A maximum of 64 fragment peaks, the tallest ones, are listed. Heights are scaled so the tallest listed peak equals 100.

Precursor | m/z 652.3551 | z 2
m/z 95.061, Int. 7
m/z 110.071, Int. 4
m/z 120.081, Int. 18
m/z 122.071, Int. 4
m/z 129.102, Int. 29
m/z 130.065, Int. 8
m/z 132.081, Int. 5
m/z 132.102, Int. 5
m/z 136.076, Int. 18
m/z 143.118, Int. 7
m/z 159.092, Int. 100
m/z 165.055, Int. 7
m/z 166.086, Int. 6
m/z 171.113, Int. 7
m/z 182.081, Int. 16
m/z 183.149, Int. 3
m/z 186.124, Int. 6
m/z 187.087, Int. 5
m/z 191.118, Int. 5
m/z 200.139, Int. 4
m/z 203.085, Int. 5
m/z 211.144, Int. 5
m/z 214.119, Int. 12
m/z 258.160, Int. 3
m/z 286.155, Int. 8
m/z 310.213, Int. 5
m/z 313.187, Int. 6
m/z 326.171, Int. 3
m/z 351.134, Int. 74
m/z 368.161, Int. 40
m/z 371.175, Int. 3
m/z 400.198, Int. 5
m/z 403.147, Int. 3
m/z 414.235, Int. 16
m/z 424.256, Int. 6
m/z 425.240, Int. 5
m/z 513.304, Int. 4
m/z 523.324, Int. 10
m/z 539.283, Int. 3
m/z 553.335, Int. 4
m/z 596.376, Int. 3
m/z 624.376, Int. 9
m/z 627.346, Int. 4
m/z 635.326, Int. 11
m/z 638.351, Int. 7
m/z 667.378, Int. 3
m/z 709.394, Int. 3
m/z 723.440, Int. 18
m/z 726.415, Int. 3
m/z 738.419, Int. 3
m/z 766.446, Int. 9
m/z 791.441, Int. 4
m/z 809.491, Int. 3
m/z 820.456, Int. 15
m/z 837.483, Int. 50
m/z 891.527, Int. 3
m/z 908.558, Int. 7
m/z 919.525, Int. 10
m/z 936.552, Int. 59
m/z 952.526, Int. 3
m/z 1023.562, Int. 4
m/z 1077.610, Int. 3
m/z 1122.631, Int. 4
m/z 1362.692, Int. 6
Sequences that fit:
* VAKDPIVNVWY [secure]
Modified residues: none; Matched intensity: 64%; Bonds covered: 7 of 10; Observed mass: 1302.696 Da
Peak annotations:
- 136.076: Y immonium
- 143.118: a2
- 159.092: W immonium
- 171.113: b2
- 182.081: y1
- 183.149: internal-PI-CO
- 186.124: internal-VN-CO
- 200.139: internal-AK
- 211.144: internal-PI
- 214.119: internal-VN
- 258.160: internal-VW-CO
- 286.155: internal-VW
- 310.213: internal-PIV
- 313.187: internal-VNV
- 326.171: internal-DPI
- 368.161: y2
- 400.198: internal-NVW
- 414.235: b4
- 424.256: internal-PIVN
- 425.240: internal-DPIV
- 523.324: internal-PIVNV
- 596.376: a6
- 624.376: b6
- 723.440: b7
- 809.491: a8
- 820.456: b8-NH3
- 837.483: b8
- 908.558: a9
- 919.525: b9-NH3
- 936.552: b9
- 1122.631: b10

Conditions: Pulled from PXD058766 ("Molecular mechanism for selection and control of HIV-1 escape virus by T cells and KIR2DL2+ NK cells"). Organisms in this study: Homo sapiens and Human immunodeficiency virus 1. HLA class I-peptide complexes immunoprecipitated with W6/32 from infected cells, acid-eluted, RP-HPLC pre-fractionated into odd/even pools; nanoLC C18 60 min gradient, Q Exactive HF-X DDA, HCD. Experimental condition: strain: CD4.221-C*12:02; material: B lymphoblastoid cells; treatment: HIV-1 NL4-3 PolV472A infection; genotype: virus Pol V472A mutant; time: 3 days post infection; extract: HLA class I peptides (W6/32 immunoprecipitation); fraction: even fraction pool. Digestion enzyme: none used.